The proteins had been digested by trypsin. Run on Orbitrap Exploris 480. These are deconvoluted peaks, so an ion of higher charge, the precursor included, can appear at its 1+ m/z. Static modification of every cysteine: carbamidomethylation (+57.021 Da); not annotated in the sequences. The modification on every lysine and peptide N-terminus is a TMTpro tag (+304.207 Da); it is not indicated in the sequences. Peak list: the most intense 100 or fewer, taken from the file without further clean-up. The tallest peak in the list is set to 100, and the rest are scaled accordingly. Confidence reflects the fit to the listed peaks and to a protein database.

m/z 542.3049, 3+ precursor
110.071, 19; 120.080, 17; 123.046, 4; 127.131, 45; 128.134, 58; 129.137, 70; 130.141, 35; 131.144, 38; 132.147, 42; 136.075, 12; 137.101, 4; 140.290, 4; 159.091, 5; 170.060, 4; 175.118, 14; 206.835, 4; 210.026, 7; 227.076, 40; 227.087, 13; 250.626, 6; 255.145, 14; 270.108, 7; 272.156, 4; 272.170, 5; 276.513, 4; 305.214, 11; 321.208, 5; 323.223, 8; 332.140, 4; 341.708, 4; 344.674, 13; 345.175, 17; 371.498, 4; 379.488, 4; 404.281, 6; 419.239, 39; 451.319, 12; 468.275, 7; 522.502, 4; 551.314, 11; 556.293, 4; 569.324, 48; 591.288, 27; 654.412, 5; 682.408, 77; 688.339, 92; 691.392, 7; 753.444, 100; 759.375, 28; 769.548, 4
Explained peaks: y1 at 175.118, y2 at 272.170, y3 at 419.239, y5 at 591.288, y6 at 688.339, y6++ at 344.674, y7 at 759.375, b1 at 468.275, b2 at 569.324, b3 at 682.408, b4 at 753.444, y2-NH3 at 255.145, b2-H2O at 551.314, a3 at 654.412, int. PGD at 270.108, immonium F at 120.080, immonium Y at 136.075, cleaved tag at 305.214, reporter ion at 127.131, reporter ion at 128.134, reporter ion at 129.137, reporter ion at 130.141, reporter ion at 131.144, reporter ion at 132.147
Likeliest peptide: YTLAIAPGDFPR - secure
PTMs: only the fixed ones
Elemental formula: C70[13C]7H118N16[15N]2O20
Precursor mass error: -1.0 ppm
Matched intensity: 80%
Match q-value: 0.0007
Stretches of unproven order: G8-D9